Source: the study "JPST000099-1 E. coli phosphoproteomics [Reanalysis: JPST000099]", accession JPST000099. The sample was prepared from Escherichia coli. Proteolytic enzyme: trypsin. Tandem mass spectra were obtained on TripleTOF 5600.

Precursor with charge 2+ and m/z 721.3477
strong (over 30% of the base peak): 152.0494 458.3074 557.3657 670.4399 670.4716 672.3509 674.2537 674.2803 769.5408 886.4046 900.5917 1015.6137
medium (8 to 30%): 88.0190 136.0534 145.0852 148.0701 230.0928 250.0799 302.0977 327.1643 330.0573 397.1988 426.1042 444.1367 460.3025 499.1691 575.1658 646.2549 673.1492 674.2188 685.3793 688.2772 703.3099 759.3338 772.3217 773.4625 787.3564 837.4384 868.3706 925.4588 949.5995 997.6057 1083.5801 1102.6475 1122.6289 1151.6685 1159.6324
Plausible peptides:
* DS(ph)GSDMVLVGLLR (probable, 90%)
* DSGS(ph)DMVLVGLLR (outside chance, 10%)
Chemical formula: C57H101N16O23PS
Calculated mass: 1440.6684 Da
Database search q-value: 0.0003
Source protein: Hypoxanthine phosphoribosyltransferase (hpt, P0A9M2)
Position in protein: 31-43
Neutral mass: 1440.681 Da
Order not shown by the fragments: D1-G3, L8-R13
Identified fragments (top candidate): 444.14 -> b5-H3PO4 | 670.47 -> y6 | 674.25 -> b7-H3PO4 | 769.54 -> y7 | 886.40 -> b9-H3PO4 | 900.59 -> y8 | 997.61 -> y9-H2O | 1015.61 -> y9 | 1102.65 -> y10